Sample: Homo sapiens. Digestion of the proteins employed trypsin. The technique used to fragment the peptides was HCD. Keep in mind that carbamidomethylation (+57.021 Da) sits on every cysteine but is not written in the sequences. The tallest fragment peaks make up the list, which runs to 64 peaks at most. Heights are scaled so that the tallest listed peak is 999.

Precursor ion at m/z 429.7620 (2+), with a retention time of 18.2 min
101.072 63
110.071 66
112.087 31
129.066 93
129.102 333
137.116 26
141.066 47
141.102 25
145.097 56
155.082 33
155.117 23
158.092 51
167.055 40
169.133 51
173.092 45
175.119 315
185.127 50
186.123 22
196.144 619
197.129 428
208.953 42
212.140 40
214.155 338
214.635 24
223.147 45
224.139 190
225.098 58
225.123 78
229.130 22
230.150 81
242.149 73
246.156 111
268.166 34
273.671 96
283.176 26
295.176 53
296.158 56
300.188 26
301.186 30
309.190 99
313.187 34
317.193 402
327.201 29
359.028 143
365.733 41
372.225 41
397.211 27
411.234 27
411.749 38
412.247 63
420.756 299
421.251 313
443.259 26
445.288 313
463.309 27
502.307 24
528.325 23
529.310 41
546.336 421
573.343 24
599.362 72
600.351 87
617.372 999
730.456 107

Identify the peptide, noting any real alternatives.
QLATKAAR - 0.99

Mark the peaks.
101.07 → a1
112.09 → immonium R-NH3
145.10 → int AT-CO
155.08 → int AT-H2O
158.09 → y1-NH3
173.09 → int AT
175.12 → y1
185.13 → int LA
212.14 → int TK-H2O
214.16 → a2
214.64 → y4-NH3²⁺
223.15 → y4²⁺
224.14 → b2-H2O
225.12 → b2-NH3
229.13 → y2-NH3
230.15 → int TK
242.15 → b2
246.16 → y2
273.67 → y5²⁺
283.18 → int ATK-H2O
295.18 → b3-H2O
296.16 → b3-NH3
300.19 → y6-H2O²⁺
301.19 → int ATK
309.19 → y6²⁺
313.19 → b3
317.19 → y3
365.73 → y7²⁺
372.23 → int ATKA
397.21 → b4-NH3
420.76 → p-H2O²⁺
421.25 → p-NH3²⁺
445.29 → y4
528.33 → y5-H2O
529.31 → y5-NH3
546.34 → y5
599.36 → y6-H2O
600.35 → y6-NH3
617.37 → y6
730.46 → y7

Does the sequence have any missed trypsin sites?
Cleavage was missed after K5, for a total of 1.

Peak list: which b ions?
b2 and b3.